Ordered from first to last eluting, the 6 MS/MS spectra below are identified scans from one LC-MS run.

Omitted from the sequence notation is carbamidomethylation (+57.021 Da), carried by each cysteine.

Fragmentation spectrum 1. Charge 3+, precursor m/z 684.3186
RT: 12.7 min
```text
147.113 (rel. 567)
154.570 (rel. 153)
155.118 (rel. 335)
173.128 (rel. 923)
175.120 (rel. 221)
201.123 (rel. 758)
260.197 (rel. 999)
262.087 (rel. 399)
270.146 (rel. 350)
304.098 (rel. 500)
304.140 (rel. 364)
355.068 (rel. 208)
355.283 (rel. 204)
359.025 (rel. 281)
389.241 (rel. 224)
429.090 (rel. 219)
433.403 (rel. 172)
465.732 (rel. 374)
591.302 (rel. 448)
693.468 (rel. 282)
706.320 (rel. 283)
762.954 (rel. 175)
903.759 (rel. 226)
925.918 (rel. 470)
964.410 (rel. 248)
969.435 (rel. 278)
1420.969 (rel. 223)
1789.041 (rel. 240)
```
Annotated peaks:
| m/z | ion |
|---|---|
| 147.113 | y1 +K |
| 260.197 | y2 +I |
| 389.241 | y3 +E |
| 591.302 | y5 +SD |
| 706.320 | y6 +D |
| 964.410 | y8 +EE |
| 925.918 | y16++ |
| 969.435 | y17++ +S |
| 201.123 | b2 +LS |
| 270.146 | b3-H2O |
| 173.128 | a2 |
Likeliest peptide: LSSGNEENKKEEDSDEIK 90%
Calculated mass: 2049.9338 Da
Error: +0.1 ppm
Cleavages seen: 8 of 17
Observed mass: 2049.934 Da

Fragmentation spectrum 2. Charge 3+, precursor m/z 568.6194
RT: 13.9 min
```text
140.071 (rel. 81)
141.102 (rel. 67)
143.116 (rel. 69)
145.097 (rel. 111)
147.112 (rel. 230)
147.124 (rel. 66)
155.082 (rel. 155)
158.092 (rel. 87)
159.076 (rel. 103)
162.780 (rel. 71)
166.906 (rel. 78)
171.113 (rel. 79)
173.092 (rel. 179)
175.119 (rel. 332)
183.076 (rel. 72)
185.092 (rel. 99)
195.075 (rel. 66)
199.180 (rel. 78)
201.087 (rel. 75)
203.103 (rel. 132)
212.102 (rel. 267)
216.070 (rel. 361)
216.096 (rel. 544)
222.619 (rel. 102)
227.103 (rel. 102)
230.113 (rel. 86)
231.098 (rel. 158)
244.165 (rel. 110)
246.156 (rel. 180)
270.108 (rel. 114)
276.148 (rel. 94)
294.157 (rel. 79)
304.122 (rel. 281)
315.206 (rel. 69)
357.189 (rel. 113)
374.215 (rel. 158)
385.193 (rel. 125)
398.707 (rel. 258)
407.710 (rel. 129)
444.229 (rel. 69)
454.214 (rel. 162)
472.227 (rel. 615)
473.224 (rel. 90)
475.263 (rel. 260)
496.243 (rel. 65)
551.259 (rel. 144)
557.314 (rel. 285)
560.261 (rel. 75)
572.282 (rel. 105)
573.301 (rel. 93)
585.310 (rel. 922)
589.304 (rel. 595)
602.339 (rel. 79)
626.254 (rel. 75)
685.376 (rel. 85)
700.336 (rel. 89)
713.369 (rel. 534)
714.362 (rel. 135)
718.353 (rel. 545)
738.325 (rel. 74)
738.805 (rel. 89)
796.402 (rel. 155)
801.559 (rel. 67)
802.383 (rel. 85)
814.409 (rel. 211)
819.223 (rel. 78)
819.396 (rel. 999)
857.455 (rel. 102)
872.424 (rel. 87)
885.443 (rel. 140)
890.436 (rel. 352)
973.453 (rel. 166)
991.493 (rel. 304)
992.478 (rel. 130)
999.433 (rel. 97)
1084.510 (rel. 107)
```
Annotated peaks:
| m/z | ion |
|---|---|
| 175.119 | y1 +R |
| 246.156 | y2 +A |
| 374.215 | y3 +Q |
| 475.263 | y4 +T |
| 589.304 | y5 +N |
| 718.353 | y6 +E |
| 819.396 | y7 +T |
| 890.436 | y8 +A |
| 496.243 | y9++ +T |
| 385.193 | b3 +RNN |
| 472.227 | b4 +S |
| 585.310 | b5 +L |
| 713.369 | b6 +Q |
| 357.189 | b6++ |
| 814.409 | b7 +T |
| 407.710 | b7++ |
| 885.443 | b8 +A |
| 158.092 | y1-NH3 |
| 572.282 | y5-NH3 |
| 700.336 | y6-H2O |
| 872.424 | y8-H2O |
| 454.214 | b4-H2O |
| 796.402 | b7-H2O |
| 398.707 | b7-H2O++ |
| 444.229 | a4 |
| 557.314 | a5 |
| 685.376 | a6 |
| 857.455 | a8 |
| 145.097 | int(TA-CO) |
| 155.082 | int(TA-H2O) |
| 173.092 | int(TA) |
| 203.103 | int(TE-CO) |
| 212.102 | int(QT-H2O) |
| 216.096 | int(NT) |
| 230.113 | int(QT) |
| 231.098 | int(TE) |
Likeliest peptide: RNNSLQTATENTQAR 99%
Calculated mass: 1702.8347 Da
Error: +1.0 ppm
Cleavages seen: 12 of 14
Observed mass: 1702.836 Da

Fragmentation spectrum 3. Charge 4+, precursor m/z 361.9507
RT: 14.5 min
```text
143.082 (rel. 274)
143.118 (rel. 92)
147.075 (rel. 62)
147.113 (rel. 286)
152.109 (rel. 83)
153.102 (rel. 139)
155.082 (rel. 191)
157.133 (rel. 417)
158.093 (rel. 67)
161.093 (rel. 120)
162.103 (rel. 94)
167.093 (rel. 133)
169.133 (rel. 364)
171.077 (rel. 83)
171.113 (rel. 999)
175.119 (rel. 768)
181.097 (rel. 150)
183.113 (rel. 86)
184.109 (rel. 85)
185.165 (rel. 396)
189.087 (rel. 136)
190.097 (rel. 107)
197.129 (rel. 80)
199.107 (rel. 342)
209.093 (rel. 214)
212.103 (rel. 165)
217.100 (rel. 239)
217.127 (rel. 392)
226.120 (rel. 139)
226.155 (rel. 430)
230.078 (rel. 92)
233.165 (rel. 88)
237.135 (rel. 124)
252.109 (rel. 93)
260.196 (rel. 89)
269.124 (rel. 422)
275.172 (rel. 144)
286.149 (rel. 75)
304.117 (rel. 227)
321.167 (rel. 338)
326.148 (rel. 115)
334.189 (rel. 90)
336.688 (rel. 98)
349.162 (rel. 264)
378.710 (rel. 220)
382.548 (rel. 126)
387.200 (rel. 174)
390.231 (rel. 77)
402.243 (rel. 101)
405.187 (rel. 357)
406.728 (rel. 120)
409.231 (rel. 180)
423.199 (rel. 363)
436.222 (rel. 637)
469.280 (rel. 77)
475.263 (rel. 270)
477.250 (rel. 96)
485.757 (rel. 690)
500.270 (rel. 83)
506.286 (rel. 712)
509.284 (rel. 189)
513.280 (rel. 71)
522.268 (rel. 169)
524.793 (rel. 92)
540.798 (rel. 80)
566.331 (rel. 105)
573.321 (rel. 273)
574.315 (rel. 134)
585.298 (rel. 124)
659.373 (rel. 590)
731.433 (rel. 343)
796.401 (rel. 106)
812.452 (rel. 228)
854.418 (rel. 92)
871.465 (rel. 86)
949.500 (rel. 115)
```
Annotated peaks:
| m/z | ion |
|---|---|
| 147.113 | y1 +K |
| 275.172 | y3 +GA |
| 509.284 | y5 +PH |
| 812.452 | y7 +FR |
| 406.728 | y7++ |
| 475.263 | y8++ +H |
| 524.793 | y9++ +V |
| 573.321 | y10++ +P |
| 382.548 | y10+++ |
| 336.688 | y12++++ +PT |
| 199.107 | b2 +TP |
| 181.097 | b2-H2O |
| 171.113 | a2 |
| 334.189 | int(PVH) |
Likeliest peptide: TPTPVHFRPHGAK 99%
Calculated mass: 1443.7735 Da
Error: +0.1 ppm
Cleavages seen: 9 of 12
Observed mass: 1443.774 Da

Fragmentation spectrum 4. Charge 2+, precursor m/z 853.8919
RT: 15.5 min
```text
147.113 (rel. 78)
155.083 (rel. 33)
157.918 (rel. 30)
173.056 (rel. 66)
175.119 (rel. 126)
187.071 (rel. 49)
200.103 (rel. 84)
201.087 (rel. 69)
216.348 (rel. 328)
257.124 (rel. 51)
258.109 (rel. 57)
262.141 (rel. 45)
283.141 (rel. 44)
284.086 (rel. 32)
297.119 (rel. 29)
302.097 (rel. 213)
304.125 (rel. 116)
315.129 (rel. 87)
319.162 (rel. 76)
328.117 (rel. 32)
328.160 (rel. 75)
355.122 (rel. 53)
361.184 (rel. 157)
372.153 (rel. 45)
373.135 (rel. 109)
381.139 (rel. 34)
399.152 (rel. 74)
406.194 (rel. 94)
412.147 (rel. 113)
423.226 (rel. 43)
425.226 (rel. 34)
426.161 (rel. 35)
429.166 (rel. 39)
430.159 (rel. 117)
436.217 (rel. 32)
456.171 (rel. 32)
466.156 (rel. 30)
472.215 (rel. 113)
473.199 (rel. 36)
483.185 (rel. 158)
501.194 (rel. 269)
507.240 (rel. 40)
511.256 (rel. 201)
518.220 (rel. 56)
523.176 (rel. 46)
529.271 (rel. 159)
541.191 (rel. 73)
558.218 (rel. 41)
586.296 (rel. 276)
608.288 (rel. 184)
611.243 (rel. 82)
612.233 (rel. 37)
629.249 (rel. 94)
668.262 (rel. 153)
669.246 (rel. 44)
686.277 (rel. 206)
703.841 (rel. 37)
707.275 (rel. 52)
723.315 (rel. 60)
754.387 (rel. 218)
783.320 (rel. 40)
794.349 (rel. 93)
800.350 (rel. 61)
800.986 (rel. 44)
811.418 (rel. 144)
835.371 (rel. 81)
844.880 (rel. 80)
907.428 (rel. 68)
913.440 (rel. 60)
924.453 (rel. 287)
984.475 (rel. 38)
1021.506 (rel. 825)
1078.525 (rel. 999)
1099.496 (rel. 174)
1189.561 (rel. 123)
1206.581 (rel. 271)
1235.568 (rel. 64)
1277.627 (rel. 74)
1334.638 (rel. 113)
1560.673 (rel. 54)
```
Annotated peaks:
| m/z | ion |
|---|---|
| 147.113 | y1 +K |
| 262.141 | y2 +D |
| 319.162 | y3 +G |
| 406.194 | y4 +S |
| 507.240 | y5 +T |
| 608.288 | y6 +T |
| 723.315 | y7 +D |
| 794.349 | y8 +A |
| 907.428 | y9 +I |
| 1235.568 | y12 +AQE |
| 472.215 | b4 |
| 800.350 | b7 +AQE |
| 913.440 | b8 +I |
| 984.475 | b9 +A |
| 1099.496 | b10 +D |
| 1560.673 | b15 |
| 783.320 | b7-NH3 |
| 844.880 | precursor-H2O++ |
Likeliest peptide: AREDAQEIADTTSGDK 99%
Calculated mass: 1705.7755 Da
Error: -3.7 ppm
Cleavages seen: 10 of 15
Observed mass: 1705.769 Da

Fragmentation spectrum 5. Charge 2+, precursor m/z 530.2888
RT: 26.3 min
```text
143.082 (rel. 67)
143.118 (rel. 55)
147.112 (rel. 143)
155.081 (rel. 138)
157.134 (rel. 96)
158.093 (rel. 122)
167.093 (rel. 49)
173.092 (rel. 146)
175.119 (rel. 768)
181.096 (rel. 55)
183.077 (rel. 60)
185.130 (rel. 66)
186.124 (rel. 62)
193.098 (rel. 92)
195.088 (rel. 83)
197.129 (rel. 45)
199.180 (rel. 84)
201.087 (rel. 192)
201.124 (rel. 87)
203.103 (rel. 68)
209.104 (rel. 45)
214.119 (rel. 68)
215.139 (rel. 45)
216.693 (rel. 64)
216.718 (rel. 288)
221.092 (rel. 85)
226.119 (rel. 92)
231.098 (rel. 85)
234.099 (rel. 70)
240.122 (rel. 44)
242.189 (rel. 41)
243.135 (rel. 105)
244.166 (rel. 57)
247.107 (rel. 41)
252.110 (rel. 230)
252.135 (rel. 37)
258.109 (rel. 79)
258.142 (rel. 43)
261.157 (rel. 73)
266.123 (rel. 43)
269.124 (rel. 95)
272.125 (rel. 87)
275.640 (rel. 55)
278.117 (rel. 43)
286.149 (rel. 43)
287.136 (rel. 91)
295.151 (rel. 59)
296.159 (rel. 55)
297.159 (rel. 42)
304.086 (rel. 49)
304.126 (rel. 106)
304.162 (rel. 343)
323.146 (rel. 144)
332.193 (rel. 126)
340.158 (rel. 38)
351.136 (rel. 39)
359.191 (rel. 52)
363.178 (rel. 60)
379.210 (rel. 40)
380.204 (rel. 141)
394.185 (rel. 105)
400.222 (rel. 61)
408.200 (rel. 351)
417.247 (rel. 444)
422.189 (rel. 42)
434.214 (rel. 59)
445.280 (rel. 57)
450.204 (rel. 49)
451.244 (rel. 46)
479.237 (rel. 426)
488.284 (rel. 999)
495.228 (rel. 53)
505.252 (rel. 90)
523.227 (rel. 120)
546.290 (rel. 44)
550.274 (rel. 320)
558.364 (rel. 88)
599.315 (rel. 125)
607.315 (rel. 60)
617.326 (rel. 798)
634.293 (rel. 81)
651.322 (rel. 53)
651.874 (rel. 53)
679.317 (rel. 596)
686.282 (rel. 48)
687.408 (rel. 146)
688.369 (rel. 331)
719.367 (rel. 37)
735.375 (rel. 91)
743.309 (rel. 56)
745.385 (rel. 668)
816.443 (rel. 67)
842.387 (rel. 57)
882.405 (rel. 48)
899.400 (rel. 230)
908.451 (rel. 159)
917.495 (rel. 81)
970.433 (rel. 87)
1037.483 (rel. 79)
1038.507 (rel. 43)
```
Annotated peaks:
| m/z | ion |
|---|---|
| 147.112 | y1 +K |
| 261.157 | y2 +N |
| 332.193 | y3 +A |
| 445.280 | y4 +L |
| 558.364 | y5 +L |
| 687.408 | y6 +E |
| 816.443 | y7 +E |
| 917.495 | y8 +T |
| 143.082 | b2 +AA |
| 226.119 | b3-H2O |
Likeliest peptide: AATEELLANK 90%
Calculated mass: 1058.5608 Da
Error: +2.1 ppm
Cleavages seen: 8 of 9
Observed mass: 1058.563 Da

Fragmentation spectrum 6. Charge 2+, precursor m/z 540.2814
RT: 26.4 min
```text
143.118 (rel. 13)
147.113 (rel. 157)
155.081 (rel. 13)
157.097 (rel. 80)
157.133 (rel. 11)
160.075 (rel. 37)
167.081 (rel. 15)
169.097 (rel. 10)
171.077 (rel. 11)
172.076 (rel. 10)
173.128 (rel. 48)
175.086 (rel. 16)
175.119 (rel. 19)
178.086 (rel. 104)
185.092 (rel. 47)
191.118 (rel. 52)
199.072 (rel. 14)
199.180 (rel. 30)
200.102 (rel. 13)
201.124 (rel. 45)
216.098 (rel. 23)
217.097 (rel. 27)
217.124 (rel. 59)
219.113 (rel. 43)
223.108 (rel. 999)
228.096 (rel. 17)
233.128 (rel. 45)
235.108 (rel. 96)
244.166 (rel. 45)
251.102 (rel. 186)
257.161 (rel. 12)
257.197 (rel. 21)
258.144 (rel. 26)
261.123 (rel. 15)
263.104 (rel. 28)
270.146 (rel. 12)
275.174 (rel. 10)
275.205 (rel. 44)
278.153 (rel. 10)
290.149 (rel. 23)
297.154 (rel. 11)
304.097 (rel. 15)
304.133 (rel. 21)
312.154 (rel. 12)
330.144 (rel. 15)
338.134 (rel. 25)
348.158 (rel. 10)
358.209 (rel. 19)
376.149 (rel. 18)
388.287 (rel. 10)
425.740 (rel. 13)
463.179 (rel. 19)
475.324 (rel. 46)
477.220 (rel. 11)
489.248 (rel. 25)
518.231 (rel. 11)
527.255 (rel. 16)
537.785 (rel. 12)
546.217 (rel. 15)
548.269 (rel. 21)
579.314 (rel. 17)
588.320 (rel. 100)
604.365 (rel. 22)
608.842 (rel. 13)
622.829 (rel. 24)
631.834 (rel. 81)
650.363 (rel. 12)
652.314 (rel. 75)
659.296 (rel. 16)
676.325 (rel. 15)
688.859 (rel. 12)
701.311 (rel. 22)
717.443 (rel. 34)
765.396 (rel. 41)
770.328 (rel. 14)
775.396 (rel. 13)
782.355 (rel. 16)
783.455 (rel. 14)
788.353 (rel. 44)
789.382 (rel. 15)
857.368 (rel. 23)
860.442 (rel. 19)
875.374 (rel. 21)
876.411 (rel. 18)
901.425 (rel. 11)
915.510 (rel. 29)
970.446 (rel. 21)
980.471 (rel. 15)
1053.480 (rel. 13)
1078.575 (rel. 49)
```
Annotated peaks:
| m/z | ion |
|---|---|
| 147.113 | y1 +K |
| 244.166 | y2 +P |
| 358.209 | y3 +N |
| 489.248 | y4 +M |
| 652.314 | y5 +Y |
| 765.396 | y6 +L |
| 169.097 | b2-H2O |
| 297.154 | b3-H2O |
Likeliest peptide: VSQLYMNPK 90%
Calculated mass: 1078.5481 Da
Error: +0.1 ppm
Cleavages seen: 6 of 8
Observed mass: 1078.548 Da

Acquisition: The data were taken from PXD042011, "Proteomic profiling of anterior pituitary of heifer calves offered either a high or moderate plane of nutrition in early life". Species of origin: Bos taurus. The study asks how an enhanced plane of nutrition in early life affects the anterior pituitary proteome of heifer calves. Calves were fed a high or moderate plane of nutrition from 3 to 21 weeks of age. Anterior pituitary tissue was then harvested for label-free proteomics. Frozen pituitary tissue was bead-homogenised and the protein extracted, then digested with the PreOmics iST kit. Label-free LC-MS/MS used an M-Class UPLC coupled to a Q Exactive HF-X in random order. Proteins were quantified with MaxQuant. Recorded for this sample: material: anterior pituitary; treatment: high plane of nutrition; time: 21 weeks of age. The peptides come from proteins digested with trypsin. Fragmented by HCD.